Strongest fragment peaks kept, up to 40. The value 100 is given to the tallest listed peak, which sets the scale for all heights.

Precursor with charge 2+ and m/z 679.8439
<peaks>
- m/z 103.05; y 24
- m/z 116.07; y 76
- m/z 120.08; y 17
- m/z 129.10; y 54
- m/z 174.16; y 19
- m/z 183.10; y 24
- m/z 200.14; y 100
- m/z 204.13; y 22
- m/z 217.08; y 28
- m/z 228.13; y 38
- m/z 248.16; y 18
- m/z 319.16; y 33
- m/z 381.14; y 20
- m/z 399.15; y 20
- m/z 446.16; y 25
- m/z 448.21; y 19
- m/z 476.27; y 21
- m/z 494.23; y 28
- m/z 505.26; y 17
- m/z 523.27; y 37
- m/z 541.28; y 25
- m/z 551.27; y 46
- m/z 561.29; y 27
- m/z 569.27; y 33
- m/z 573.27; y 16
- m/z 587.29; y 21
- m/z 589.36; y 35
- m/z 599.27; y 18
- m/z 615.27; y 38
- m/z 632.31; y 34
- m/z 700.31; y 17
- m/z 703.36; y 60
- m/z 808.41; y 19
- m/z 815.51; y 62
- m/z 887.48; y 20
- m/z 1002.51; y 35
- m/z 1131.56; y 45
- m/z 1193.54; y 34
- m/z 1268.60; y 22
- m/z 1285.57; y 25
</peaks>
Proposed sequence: NLEDAIAALEN[Deamidated]GK [very strong]
Mods: deamidation on N11; Molecular formula: C57H95N15O23; Precursor error: +0.5 ppm; Explained intensity: 34%; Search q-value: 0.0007
Annotation:
  200.14 a2
  204.13 y2
  228.13 b2
  319.16 y3
  448.21 y4
  561.29 y5
  632.31 y6
  703.36 y7
  887.48 y9
  1002.51 y10
  1131.56 y11

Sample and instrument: Protein digestion was performed with trypsin.